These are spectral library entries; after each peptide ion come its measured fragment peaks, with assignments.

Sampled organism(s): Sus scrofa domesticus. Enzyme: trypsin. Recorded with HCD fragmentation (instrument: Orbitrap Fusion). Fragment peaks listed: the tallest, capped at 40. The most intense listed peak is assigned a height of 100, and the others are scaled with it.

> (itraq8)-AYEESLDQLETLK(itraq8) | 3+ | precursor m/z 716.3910
[1240.591, 13] <b8>
[1112.537, 22] <b7>
[997.511, 10] <b6>
[945.530, 8]
[917.492, 8]
[884.425, 31] <b5>
[866.415, 26] <b5-H2O>
[832.441, 11]
[797.394, 28] <b4>
[794.490, 17] <y4>
[743.900, 14]
[679.871, 15]
[668.351, 32] <b3>
[665.447, 24] <y3>
[645.422, 17]
[564.399, 24] <y2>
[548.369, 14]
[539.308, 23] <b2>
[452.323, 12]
[451.314, 100] <y1>
[376.244, 36] <b1>
[323.215, 20]
[305.207, 20]
[244.093, 12] <internal-DQ>
[229.119, 9] <internal-LD>
[223.201, 11]
[221.194, 25]
[219.191, 21]
[205.191, 13]
[203.184, 34]
[201.181, 23]
[201.124, 8] <internal-SL>
[159.104, 9]
[159.092, 18]
[149.117, 8]
[147.110, 15]
[143.102, 15]
[141.093, 17]
[136.076, 13] <Y immonium>
[110.071, 9]
Confidence: 99%

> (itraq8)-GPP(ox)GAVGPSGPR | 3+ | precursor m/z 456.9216
[910.477, 17] <y10>
[797.423, 5] <y9>
[700.391, 21] <b5>
[672.392, 14]
[669.369, 11] <y7>
[629.351, 31] <b4>
[570.300, 52] <y6>
[553.274, 9] <y6-NH3>
[513.279, 20] <y5>
[496.254, 5] <y5-NH3>
[451.313, 6]
[416.226, 25] <y4>
[362.229, 100] <b1>
[361.227, 6]
[339.166, 5] <internal-PP(ox)GA>
[329.193, 10] <y3>
[312.167, 9] <y3-NH3>
[305.206, 7]
[303.192, 6]
[268.129, 6] <internal-PP(ox)G>
[257.142, 7] <y5(2+)>
[255.146, 12] <y2-NH3>
[242.115, 8] <internal-P(ox)GA>
[230.146, 11]
[221.193, 6]
[203.183, 9]
[201.180, 6]
[189.091, 8]
[175.119, 10] <y1>
[163.111, 5]
[159.104, 12]
[157.097, 8] <internal-VG>
[155.081, 7] <internal-GP>
[153.108, 7]
[147.111, 7]
[145.099, 5]
[143.101, 7]
[141.094, 9]
[127.087, 12] <internal-GP-CO>
[110.072, 8]
Confidence: 90%

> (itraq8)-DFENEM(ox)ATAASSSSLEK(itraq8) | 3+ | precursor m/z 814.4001
[1157.503, 19] <b7>
[1112.603, 22] <y8>
[1086.466, 32] <b6>
[1041.569, 35] <y7>
[954.537, 26] <y6>
[939.433, 100] <b5>
[867.505, 33] <y5>
[810.389, 66] <b4>
[780.473, 35] <y4>
[696.346, 73] <b3>
[693.441, 34] <y3>
[656.295, 19]
[642.295, 19]
[629.780, 19]
[620.774, 53]
[612.266, 22]
[588.775, 50]
[580.357, 66] <y2>
[567.304, 31] <b2>
[562.351, 17] <y2-H2O>
[543.738, 52]
[535.229, 20]
[534.732, 18]
[470.220, 43]
[451.314, 93] <y1>
[420.235, 60] <b1>
[391.127, 16] <internal-NEM(ox)>
[305.208, 28]
[302.117, 24]
[277.086, 17] <internal-EM(ox)>
[244.093, 19] <internal-EN>
[223.201, 18]
[221.194, 30]
[219.191, 27]
[205.191, 21]
[203.184, 34]
[201.181, 31]
[147.110, 20]
[143.101, 19]
[141.093, 19]
Confidence: 99%